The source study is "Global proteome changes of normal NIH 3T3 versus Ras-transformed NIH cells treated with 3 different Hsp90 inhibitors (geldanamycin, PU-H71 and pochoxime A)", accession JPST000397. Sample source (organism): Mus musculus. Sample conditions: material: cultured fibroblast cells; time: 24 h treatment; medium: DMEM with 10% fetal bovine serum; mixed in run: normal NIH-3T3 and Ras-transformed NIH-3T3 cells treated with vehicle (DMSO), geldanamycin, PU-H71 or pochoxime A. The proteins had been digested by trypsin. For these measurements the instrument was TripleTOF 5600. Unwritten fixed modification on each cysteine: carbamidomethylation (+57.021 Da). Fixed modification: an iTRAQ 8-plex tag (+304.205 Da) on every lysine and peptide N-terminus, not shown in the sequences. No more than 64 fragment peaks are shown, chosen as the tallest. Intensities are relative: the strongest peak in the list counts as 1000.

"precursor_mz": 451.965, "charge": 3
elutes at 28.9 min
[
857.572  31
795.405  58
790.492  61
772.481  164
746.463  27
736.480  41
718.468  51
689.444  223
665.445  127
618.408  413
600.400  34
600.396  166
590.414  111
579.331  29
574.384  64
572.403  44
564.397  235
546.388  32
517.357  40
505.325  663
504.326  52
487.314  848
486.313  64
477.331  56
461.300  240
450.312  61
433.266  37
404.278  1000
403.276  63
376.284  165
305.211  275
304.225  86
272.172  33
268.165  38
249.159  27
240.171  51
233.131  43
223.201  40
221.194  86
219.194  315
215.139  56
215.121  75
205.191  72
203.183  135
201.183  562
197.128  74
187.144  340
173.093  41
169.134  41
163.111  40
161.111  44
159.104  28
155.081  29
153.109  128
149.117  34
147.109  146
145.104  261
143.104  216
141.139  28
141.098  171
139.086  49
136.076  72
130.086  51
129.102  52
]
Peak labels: internal AT-H2O 155.081; internal AT 173.093; internal TL-CO 187.144; internal TL-H2O 197.128; internal TL 215.139; whole tag 305.211; a1 376.284; b1 404.278; a2 477.331; b2-H2O 487.314; b2 505.325; y2-H2O 546.388; y2 564.397; a3 590.414; b3-H2O 600.400; b3 618.408; y3 665.445; b4 689.444; y4-H2O 718.468; y4 736.480; b5-H2O 772.481; b5 790.492
ID: VTLATLK
Confidence: 0.98
Modified residues: only the fixed ones
Monoisotopic mass: 1352.8853 Da
Matched intensity: 56%
Precursor neutral mass: 1352.873 Da
Residues the ladder does not order: L6-K7